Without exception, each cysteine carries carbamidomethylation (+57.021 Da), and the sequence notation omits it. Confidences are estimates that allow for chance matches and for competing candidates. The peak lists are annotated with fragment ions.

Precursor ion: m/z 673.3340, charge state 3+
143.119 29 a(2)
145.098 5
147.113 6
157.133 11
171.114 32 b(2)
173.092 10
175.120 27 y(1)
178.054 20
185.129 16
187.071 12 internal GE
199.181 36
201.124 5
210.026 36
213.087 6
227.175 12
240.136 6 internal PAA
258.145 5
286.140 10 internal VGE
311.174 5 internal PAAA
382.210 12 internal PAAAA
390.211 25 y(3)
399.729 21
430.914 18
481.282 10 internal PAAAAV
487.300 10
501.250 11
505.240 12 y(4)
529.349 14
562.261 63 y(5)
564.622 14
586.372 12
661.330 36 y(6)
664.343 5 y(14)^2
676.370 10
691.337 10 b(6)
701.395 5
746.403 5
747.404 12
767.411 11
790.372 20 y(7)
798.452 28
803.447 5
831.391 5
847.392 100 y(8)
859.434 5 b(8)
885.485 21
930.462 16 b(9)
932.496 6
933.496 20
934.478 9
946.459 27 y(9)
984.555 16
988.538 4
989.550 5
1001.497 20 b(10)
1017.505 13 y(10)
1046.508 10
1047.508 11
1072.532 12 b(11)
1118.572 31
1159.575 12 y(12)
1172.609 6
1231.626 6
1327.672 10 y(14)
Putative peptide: AVLDEYPAAAAVGEVGDSQR [near certain, 99%]
Chemical formula: C86H136N24O32
Monoisotopic mass: 2016.9752 Da
Mass error: +2.4 ppm
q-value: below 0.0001
Residues whose order the peaks leave open: A1-V2, L3-Y6, P7-A8, S18-Q19
Another precursor seems to contribute: YKQLGNVMVVSPDVGGVVR, 3+, precursor 673.04. Ions: y(5) 487.30, y(6) 586.37, y(7) 701.40, y(8) 798.45, b(7) 803.45, y(9) 885.49, y(10) 984.56

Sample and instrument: Proteins were subjected to digestion with trypsin. Data were collected on Q Exactive.